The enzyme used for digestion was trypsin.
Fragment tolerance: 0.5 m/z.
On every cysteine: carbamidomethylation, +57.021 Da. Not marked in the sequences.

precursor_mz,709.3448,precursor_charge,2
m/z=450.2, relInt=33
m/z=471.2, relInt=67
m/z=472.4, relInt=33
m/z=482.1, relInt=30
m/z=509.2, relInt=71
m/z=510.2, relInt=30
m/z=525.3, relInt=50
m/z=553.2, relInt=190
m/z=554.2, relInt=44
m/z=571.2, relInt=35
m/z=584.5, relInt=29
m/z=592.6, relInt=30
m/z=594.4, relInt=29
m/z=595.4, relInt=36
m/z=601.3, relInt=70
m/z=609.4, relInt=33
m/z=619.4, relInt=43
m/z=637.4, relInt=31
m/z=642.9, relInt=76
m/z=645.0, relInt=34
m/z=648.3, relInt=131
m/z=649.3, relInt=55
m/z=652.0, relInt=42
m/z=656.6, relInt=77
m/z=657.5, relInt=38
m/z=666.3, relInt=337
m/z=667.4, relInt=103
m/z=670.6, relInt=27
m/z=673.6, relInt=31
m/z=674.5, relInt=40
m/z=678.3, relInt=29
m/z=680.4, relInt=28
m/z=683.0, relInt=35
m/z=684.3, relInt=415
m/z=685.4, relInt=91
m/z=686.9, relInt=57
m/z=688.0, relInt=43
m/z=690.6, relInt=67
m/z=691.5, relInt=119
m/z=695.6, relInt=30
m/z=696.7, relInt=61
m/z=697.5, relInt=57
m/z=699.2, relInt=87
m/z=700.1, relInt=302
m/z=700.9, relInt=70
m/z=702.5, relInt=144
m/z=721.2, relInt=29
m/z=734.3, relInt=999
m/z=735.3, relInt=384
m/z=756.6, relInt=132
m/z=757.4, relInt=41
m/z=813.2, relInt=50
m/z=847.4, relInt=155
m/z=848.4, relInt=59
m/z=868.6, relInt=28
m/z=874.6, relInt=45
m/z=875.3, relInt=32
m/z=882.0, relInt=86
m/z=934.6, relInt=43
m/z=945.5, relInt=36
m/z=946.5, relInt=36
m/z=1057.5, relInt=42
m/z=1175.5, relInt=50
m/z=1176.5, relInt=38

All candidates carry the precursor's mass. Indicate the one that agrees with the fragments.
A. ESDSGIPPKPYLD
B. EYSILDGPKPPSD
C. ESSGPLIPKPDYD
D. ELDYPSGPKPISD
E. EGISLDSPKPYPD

Answer: C
Matching the b and y ions to the spectrum gives 3 for A, 5 for B, 10 for C, 4 for D and 5 for E.

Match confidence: 0.99
Identified fragments:
y4	509.2
y5	637.4
y6	734.3
y7	847.4
y9	1057.5
b6	571.2
b7	684.3
b6-H2O	553.2
b7-H2O	666.3
prec-H2O++	700.1
y4 M+1	510.2
b6-H2O M+1	554.2
b7-H2O M+1	667.4
b7 M+1	685.4
y6 M+1	735.3
y7 M+1	848.4